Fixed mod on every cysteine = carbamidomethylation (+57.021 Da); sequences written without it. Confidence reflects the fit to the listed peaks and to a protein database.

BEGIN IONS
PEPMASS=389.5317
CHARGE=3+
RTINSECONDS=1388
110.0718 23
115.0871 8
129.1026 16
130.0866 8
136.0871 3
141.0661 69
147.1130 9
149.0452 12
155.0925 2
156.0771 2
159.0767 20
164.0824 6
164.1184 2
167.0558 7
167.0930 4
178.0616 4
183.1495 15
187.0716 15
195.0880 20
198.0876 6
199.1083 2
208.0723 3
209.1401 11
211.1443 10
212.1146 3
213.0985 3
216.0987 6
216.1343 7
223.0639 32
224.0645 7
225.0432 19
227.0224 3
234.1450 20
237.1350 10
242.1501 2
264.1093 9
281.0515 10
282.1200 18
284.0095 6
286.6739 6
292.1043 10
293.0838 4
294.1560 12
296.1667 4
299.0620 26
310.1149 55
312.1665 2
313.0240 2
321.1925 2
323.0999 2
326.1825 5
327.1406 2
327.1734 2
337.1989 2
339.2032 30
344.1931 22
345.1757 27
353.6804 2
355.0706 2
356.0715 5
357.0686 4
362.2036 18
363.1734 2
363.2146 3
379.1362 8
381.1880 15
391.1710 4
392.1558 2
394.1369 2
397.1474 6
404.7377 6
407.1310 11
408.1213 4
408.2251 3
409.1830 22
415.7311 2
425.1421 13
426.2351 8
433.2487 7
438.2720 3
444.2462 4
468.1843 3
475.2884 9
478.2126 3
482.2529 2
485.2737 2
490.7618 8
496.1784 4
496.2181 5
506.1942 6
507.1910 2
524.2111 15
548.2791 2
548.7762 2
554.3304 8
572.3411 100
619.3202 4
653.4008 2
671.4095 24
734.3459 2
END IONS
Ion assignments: 147.1130 y1 +K; 234.1450 y2 +S; 362.2036 y3 +Q; 475.2884 y4 +I; 572.3411 y5 +P; 286.6739 y5++; 671.4095 y6 +V; 404.7377 y7++ +H; 433.2487 y8++ +G; 490.7618 y9++ +N(+0.98); 548.2791 y10++ +D; 187.0716 b2 +AD; 496.1784 b5 +N(+0.98)GH; 129.1026 y1-H2O; 130.0866 y1-NH3; 216.1343 y2-H2O; 344.1931 y3-H2O; 345.1757 y3-NH3; 554.3304 y5-H2O; 653.4008 y6-H2O; 482.2529 y9-NH3++; 159.0767 a2; 468.1843 a5; 294.1560 int. GHV; 310.1149 int. N(+0.98)GH; 339.2032 int. PIQ; 409.1830 int. N(+0.98)GHV; 425.1421 int. DN(+0.98)GH; 426.2351 int. PIQS; 438.2720 int. VPIQ; 110.0718 imm H; 548.7762 y10++ iso1
Assignment: ADN(+0.98)GHVPIQSK, very high, 99%
Monoisotopic mass: 1165.5728 Da | Mass error: +0.4 ppm | Bond coverage: 10 of 10 | Source protein: Fc receptor-like protein 2 (FCRL2, Q96LA5) | Order not shown by the fragments: none

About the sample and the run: The sample was obtained from Homo sapiens. The protease used was trypsin. Ions fragmented via HCD.